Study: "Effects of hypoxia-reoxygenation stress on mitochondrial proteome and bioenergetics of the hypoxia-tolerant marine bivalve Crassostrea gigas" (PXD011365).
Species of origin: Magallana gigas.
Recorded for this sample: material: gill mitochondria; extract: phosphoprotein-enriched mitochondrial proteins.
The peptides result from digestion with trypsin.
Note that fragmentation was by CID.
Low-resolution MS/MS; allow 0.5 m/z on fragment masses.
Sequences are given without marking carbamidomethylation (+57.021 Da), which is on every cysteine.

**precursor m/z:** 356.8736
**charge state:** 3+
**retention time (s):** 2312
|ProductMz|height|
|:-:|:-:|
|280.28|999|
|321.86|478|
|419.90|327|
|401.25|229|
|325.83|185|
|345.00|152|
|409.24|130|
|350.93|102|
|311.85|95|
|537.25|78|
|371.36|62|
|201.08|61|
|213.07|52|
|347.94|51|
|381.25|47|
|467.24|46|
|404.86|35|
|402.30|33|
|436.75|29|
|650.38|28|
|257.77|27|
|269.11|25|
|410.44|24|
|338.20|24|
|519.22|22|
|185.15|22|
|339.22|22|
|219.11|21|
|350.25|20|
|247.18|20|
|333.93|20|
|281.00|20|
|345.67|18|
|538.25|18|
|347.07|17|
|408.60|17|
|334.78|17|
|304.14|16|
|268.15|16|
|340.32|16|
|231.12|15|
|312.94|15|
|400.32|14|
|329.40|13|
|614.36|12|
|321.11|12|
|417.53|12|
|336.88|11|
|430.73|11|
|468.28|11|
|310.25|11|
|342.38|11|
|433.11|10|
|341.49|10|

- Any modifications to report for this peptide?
  No reportable modification.

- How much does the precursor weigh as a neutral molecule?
  The m/z less the proton mass (1.00728), all multiplied by 3, is 1067.599 Da.

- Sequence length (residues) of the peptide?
  9 residues long.

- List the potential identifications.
  1. ETPVKLPER (confidence 99%)

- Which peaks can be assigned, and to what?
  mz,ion
401.25,y3
257.77,y4++
321.86,y5++
371.36,y6++
419.90,y7++
280.28,y7+++
213.07,b2-H2O
409.24,b4-H2O
325.83,b6-H2O++
350.93,p-H2O+++
402.30,y3 isotope
410.44,b4-H2O isotope